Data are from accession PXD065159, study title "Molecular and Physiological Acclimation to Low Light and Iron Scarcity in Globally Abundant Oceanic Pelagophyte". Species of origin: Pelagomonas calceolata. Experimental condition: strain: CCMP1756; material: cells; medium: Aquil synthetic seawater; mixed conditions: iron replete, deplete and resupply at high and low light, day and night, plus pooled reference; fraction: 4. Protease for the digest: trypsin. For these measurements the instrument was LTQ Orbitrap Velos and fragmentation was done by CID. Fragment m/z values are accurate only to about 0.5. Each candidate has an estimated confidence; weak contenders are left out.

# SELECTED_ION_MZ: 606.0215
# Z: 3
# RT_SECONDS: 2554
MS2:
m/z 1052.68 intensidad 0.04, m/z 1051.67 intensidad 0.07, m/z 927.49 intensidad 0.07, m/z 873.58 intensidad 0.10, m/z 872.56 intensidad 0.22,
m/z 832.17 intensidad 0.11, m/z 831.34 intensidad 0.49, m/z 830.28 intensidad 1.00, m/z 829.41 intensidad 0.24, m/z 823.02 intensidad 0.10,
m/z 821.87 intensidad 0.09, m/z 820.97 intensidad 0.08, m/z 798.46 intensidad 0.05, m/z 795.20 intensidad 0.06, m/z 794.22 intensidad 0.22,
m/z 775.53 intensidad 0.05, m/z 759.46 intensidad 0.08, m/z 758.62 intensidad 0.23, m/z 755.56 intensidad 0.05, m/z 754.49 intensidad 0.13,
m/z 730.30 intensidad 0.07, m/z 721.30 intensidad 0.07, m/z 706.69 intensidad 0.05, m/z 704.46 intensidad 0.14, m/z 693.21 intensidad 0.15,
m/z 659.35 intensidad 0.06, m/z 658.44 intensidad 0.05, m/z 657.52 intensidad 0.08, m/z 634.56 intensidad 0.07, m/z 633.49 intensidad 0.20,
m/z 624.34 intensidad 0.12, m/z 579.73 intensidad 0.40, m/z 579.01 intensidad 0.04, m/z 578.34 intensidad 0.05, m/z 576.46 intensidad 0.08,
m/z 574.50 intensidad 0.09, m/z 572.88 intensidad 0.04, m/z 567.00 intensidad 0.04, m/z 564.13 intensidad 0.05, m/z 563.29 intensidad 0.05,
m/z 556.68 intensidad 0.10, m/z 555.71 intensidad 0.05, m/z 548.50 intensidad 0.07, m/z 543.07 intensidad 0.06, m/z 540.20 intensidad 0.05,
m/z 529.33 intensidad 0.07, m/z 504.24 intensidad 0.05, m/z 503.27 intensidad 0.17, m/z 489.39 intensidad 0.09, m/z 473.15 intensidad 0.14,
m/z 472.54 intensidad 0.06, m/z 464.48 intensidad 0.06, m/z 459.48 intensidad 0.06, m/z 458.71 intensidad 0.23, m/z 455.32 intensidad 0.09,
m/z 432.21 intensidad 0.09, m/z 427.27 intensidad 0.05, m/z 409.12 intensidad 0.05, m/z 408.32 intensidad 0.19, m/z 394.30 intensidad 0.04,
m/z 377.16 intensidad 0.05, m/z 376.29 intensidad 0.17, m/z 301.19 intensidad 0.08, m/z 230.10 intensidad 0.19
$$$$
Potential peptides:
* [TMT6plex]-AMAVGREPAAGSLK[TMT6plex] [0.99]
Modified residues: a TMT 6/10/11-plex tag on the N-terminus and a TMT 6/10/11-plex tag on K14 | Chemical formula: C73[13C]8H140N20[15N]2O22S | Mass error: -0.9 ppm | Share of listed intensity explained: 40% | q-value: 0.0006 | Protein: Calmodulin (PCAL00307_LOCUS17954, A0A7S4A3L2) | Location: 660-673 | Observed mass: 1815.043 Da
Peak assignments: 301.19 [b1] | 376.29 [y1] | 377.16 [y1 iso1] | 408.32 [b6(2+)] | 432.21 [b2] | 473.15 [b7(2+)] | 489.39 [y2] | 503.27 [b3] | 504.24 [b3 iso1] | 556.68 [b9(2+)] | 576.46 [y3] | 579.73 [y9(2+)] | 633.49 [y4] | 634.56 [y4 iso1] | 657.52 [y11(2+)] | 659.35 [b5] | 693.21 [y12(2+)] | 704.46 [y5] | 758.62 [y13(2+)] | 775.53 [y6] | 798.46 [b6-NH3] | 872.56 [y7] | 873.58 [y7 iso1] | 927.49 [b7-NH3]